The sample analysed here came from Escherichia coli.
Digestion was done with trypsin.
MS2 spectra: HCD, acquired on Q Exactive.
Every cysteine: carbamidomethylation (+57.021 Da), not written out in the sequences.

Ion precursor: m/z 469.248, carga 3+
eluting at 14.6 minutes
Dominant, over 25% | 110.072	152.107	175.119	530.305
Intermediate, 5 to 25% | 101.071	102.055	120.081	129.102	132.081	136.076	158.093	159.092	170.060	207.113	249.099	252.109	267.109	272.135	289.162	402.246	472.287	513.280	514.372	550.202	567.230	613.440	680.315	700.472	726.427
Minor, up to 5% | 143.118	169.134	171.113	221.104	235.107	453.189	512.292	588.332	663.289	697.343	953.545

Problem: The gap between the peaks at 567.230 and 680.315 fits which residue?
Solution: Gap: 113.085 | Match: leucine or isoleucine (L/I) | Residue mass: 113.084

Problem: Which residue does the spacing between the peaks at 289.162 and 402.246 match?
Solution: Peak-to-peak difference 113.084; matches leucine or isoleucine (L/I), residue mass 113.084.

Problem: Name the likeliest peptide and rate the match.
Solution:
  WEHNLK(+68.03)QLNR	99%

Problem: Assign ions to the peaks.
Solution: 175.119 y1, 289.162 y2, 402.246 y3, 530.305 y4, 726.427 y5, 953.545 y7, 453.189 b3, 567.230 b4, 680.315 b5, 158.093 y1-NH3, 272.135 y2-NH3, 512.292 y4-H2O, 513.280 y4-NH3, 550.202 b4-NH3, 663.289 b5-NH3, 249.099 int. EH-H2O, 252.109 int. HN, 267.109 int. EH, 101.071 Q immonium, 102.055 E immonium, 110.072 H immonium, 159.092 W immonium

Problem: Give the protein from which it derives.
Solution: Dye-decolorizing peroxidase YfeX (yfeX, Q8XBI9), residues 176 to 185 (shared; other genes: 1).

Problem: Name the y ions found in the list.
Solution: y1, y2, y3, y4, y5 and y7.

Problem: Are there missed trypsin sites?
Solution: None were missed.